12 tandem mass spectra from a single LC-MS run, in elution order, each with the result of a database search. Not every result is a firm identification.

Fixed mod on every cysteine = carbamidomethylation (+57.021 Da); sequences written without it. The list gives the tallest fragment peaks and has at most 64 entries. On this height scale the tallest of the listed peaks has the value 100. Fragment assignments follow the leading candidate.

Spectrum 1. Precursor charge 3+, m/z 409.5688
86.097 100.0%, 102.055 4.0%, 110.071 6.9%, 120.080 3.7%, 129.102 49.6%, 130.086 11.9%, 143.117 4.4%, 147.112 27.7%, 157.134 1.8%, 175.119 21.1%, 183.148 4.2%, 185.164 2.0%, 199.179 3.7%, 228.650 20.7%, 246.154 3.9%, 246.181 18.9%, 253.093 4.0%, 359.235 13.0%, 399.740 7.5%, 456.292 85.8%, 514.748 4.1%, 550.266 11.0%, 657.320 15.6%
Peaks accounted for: imm. L/I (86.097) | imm. E (102.055) | a2 (143.117) | y1 (175.119) | y4^2 (228.650) | y2 (246.154) | y4 (456.292) | b6 (657.320)
Ranked matches:
1. VAKDENLPLAR picked at isotope +1 | confident, 99%
Explained intensity: 60%

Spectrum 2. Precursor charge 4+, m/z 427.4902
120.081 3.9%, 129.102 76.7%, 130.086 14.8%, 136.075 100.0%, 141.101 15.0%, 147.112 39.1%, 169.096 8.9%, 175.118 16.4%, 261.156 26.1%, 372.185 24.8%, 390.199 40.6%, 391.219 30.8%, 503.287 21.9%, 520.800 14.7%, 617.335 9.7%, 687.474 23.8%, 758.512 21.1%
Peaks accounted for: y1-H2O (129.102) | y1-NH3 (130.086) | imm. Y (136.075) | y1 (147.112) | y3 (261.156) | y4-H2O (372.185) | y4 (390.199) | y5 (503.287) | b9^2 (520.800)
Ranked matches:
1. LKHHPVISQYLEGGK picked at isotope +1 | probable, 90%
Explained intensity: 73%

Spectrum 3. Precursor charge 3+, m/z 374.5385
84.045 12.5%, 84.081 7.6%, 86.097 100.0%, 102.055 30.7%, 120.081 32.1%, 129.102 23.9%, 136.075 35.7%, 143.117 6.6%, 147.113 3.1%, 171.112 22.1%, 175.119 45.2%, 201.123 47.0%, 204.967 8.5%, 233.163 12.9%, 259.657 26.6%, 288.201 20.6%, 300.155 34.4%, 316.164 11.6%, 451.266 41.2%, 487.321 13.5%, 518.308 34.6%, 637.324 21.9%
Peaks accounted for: imm. E-H2O (84.045) | imm. L/I (86.097) | imm. E (102.055) | imm. Y (136.075) | a2 (143.117) | b2 (171.112) | y1 (175.119) | y2 (288.201) | b3 (300.155) | y3 (451.266) | y5 (637.324)
Ranked matches:
1. VAEIAGEYLR picked at isotope +1 | confident, 99%
Explained intensity: 63%

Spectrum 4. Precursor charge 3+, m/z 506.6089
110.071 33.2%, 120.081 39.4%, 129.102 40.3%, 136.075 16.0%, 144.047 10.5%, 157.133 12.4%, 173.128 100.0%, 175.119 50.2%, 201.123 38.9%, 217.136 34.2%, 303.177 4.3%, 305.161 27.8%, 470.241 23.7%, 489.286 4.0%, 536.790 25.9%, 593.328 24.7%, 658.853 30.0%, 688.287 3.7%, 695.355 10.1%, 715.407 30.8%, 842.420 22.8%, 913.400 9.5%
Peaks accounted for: a2 (173.128) | y1 (175.119) | b2 (201.123) | y9^2 (536.790) | y10^2 (593.328) | y11^2 (658.853) | y6 (715.407)
Ranked matches:
1. SLMLNDKGQLLER picked at isotope +1 | likely, 65%
2. SLMINDKGQLLER picked at isotope +1 | unlikely, 25%

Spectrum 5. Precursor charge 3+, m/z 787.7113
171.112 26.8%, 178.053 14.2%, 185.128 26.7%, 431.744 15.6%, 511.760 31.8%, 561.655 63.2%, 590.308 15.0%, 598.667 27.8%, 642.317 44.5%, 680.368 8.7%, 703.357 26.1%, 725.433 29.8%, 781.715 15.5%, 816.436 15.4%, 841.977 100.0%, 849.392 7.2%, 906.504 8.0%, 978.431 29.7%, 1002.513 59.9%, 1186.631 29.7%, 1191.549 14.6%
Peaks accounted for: b8^2 (431.744) | b9^2 (511.760) | b11^2 (642.317) | b7 (725.433) | parent-NH3^3 (781.715) | y7 (849.392) | y8 (978.431) | y10 (1191.549)
Ranked matches:
1. RALEVGVHCFNVESTDELER picked at isotope +1 | probable, 90%
Explained intensity: 31%

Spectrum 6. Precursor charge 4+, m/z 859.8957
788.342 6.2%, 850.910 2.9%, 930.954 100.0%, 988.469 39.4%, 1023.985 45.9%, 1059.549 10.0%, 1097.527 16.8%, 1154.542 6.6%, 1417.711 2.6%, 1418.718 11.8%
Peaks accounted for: b14^2 (788.342) | y16^2 (930.954) | y17^2 (988.469) | y18^2 (1023.985) | y19^2 (1097.527) | y20^2 (1154.542)
Ranked matches:
1. TVDHM(+15.99)KEEAANFADPADRASQEEEFALELR picked at isotope +1 | possible, 55%

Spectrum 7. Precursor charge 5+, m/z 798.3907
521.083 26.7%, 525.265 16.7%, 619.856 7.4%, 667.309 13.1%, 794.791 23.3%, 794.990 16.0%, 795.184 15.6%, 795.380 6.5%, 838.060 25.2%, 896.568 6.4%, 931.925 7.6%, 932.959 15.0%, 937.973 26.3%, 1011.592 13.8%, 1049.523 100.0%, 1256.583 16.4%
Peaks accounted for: y10^2 (525.265) | b16^3 (667.309) | parent-NH3^5 (794.791) | parent-NH3^5 iso1 (794.990) | parent-NH3^5 iso2 (795.184) | parent-NH3^5 iso3 (795.380) | b21^3 (838.060) | b15^2 (931.925) | y18^2 (937.973) | y10 (1049.523) | b21^2 (1256.583)
Ranked matches:
1. MQEHAERFETEIVFDHINAVDLANKPFTLQGDSGK picked at isotope +1 | possible, 55%

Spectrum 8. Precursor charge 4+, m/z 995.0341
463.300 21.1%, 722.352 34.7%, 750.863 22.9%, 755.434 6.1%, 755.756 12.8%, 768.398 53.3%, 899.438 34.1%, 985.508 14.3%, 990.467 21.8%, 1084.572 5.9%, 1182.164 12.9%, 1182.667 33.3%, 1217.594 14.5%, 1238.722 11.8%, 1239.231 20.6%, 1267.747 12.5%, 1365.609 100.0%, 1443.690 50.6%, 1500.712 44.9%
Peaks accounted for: b4 (463.300) | y14^2 (722.352) | y15^2 (750.863) | b21^3 (755.434) | y9 (990.467) | b22^2 (1182.164) | b22^2 iso1 (1182.667) | y12 (1217.594) | b23^2 (1238.722) | b23^2 iso1 (1239.231) | y14 (1443.690) | y15 (1500.712)
Ranked matches:
1. LVLHPVAEPLISHEKPATLAFVIGPEGGLSEAEVEQAK picked at isotope +1 | possible, 60%

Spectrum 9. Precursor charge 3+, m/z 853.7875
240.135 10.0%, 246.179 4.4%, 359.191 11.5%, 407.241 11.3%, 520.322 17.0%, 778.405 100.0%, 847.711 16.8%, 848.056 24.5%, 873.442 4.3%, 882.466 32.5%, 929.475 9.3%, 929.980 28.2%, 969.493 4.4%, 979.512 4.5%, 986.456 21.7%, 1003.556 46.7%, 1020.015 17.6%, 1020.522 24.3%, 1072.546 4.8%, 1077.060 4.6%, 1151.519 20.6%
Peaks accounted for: y2 (246.179) | b4 (407.241) | b5 (520.322) | y13^2 (778.405) | y17^2 (969.493) | b10 (1003.556) | y18^2 (1020.015) | y18^2 iso1 (1020.522)
Ranked matches:
1. VGLHLTGPLDPHTGWIRDFAEVK picked at isotope +1 | possible, 60%

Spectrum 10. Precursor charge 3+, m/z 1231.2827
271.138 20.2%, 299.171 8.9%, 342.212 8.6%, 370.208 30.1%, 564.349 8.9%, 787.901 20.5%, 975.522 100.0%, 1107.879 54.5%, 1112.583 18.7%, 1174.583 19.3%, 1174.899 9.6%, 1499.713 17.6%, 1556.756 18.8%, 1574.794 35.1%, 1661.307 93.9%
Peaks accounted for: int(AAGA) (271.138) | b4 (299.171) | a5 (342.212) | b5 (370.208) | y4 (564.349) | y13^2 (787.901) | y8 (975.522) | y9 (1112.583) | y25^2 (1499.713) | y13 (1574.794) | y28^2 (1661.307)
Ranked matches:
1. VAAGAPILAEQHIEQSCNINPAFFHPQADYLLR picked at isotope +1 | possible, 50%
2. VAAGAPILAEQHIEQSCNIN(+0.98)PAFFHPQADYLLR | unlikely, 5%

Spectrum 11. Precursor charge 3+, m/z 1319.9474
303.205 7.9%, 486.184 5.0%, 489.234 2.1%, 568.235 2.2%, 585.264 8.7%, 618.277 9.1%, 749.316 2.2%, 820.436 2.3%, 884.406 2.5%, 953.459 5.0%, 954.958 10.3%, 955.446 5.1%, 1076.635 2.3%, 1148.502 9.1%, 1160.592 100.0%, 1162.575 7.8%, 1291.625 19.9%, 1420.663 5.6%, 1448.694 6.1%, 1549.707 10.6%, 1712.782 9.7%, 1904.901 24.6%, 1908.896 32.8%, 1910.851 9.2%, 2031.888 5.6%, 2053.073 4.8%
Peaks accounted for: y3 (303.205) | int(EPVY) (489.234) | b6-NH3 (568.235) | b6 (585.264) | int(PVYEE) (618.277) | int(PVYEEM) (749.316) | y8 (820.436) | b9 (884.406) | y17^2 (954.958) | y11 (1160.592) | y12 (1291.625) | y13 (1420.663) | y14 (1549.707) | y15 (1712.782) | y17 (1908.896)
Ranked matches:
1. NENGAVIDAP(+15.99)SDADSYIGLEPVYEEMPGWSESTLGVK picked at isotope +2 | probable, 90%
Explained intensity: 73%

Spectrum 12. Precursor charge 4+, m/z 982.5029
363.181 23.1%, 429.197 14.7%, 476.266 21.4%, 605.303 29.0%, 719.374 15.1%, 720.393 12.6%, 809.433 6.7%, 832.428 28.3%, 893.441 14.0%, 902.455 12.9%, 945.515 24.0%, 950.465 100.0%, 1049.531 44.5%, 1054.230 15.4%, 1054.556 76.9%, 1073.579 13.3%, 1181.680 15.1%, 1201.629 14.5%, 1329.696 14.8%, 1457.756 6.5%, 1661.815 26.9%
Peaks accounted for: y6 (719.374) | b6-H2O (720.393) | b7 (809.433) | y8 (893.441) | y9 (950.465) | y10 (1049.531) | y12-H2O (1201.629) | y16 (1661.815)
Ranked matches:
1. WLVQNPAPNVLQSLGPEVYSAPEDTGIVGSSGLSTWR picked at isotope +2 | possible, 55%

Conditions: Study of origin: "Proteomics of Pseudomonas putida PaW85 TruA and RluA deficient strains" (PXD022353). Biological source: Pseudomonas putida KT2440. The sample: strain: PaW85 (KT2440 isogenic); material: whole cells; genotype: rluA deletion; medium: M9 glucose + casamino acids; time: mid-log phase. The protein sample was treated with trypsin for digestion. The spectra were recorded on LTQ Orbitrap XL.